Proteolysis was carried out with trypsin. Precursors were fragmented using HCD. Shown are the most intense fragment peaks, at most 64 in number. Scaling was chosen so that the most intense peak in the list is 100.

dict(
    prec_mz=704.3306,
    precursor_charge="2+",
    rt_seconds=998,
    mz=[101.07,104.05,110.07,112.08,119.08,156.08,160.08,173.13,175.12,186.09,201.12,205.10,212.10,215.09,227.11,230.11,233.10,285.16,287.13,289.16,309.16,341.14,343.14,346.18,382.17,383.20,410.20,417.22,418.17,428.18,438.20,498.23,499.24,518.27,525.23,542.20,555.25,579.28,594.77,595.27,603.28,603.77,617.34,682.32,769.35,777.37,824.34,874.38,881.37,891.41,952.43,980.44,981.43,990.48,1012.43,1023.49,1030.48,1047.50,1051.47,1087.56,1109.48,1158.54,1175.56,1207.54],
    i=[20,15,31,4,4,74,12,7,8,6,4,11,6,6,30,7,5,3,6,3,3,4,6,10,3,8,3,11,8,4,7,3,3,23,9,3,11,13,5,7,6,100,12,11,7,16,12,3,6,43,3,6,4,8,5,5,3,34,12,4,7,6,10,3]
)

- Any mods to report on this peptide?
  Yep: carbamidomethylation on C7.

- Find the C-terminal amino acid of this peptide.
  Arginine, written R.

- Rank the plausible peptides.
  1) MTQGVNC[Carbamidomethyl]VTAGNR (confidence 0.99)

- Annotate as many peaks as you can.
  891.41 y8 | 1047.50 y10 | 518.27 y5 | 101.07 Q immonium | 777.37 y7 | 104.05 M immonium | 579.28 y11-H2O^2 | 617.34 y6 | 417.22 y4 | 205.10 a2 | 1175.56 y11 | 346.18 y3 | 418.17 b4 | 175.12 y1 | 990.48 y9 | 230.11 internal TAG | 212.10 internal TAG-H2O | 215.09 b2-H2O | 287.13 internal TQG | 1158.54 y11-NH3 | 343.14 b3-H2O | 233.10 b2 | 499.24 b5-H2O | 1030.48 y10-NH3 | 874.38 y8-NH3 | 285.16 internal QGV | 289.16 y2

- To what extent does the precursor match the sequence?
  We calculate m/z 704.3270, so the error is +5.1 ppm.

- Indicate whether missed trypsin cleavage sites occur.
  Zero.

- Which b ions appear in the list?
  b2 and b4.